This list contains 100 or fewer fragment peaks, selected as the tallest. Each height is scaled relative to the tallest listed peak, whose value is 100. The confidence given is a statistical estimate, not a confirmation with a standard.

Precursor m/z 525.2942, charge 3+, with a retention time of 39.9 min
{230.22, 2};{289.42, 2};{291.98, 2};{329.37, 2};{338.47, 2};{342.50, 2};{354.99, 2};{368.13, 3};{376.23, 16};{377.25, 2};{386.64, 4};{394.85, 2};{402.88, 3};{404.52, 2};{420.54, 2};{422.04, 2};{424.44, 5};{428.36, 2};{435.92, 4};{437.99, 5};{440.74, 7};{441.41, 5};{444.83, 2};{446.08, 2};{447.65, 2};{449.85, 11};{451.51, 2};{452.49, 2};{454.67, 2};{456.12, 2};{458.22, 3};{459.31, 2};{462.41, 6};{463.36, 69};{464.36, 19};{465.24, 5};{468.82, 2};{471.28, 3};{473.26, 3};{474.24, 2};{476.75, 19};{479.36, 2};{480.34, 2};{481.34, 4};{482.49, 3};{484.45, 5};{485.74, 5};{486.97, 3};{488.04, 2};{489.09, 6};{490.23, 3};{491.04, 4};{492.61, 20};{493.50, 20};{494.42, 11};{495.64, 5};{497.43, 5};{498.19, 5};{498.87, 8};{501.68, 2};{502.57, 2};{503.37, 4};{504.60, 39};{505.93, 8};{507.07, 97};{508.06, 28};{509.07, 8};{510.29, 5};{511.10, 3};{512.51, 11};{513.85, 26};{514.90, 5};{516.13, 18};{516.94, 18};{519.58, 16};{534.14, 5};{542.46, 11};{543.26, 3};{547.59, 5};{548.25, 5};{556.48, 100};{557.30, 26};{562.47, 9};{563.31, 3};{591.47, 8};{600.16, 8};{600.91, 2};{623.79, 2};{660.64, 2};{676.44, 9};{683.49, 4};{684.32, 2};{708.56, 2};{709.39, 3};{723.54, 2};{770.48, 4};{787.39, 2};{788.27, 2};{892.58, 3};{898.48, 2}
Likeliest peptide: [TMT6plex]-HNTTSQNVSK[TMT6plex] (99%)
Modified residues: a TMT 6/10/11-plex tag on the N-terminus and a TMT 6/10/11-plex tag on K10 | Chemical formula: C60[13C]8H114N18[15N]2O22 | Monoisotopic mass: 1572.8626 Da | Precursor error: -1.1 ppm | Bonds covered: 7 of 9 | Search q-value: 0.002 | From protein: RNA-binding protein 33 (RBM33, Q96EV2) | Organism: Homo sapiens | Order not shown by the fragments: H1-N2
Matched peaks:
376.23  y1
463.36  y2
562.47  y3
676.44  y4
481.34  b2
683.49  b4
770.48  b5
449.85  b6++
507.07  b7++
556.48  b8++
600.16  b9++
519.58  p-H2O+++
377.25  y1 13C
464.36  y2 13C
563.31  y3 13C
684.32  b4 13C

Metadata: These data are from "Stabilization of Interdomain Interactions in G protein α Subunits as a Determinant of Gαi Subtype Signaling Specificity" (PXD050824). Sample: Homo sapiens. The peptides come from proteins digested with trypsin. MS2 spectra: CID, acquired on Orbitrap Fusion. Expect fragment mass errors of up to 0.5 m/z.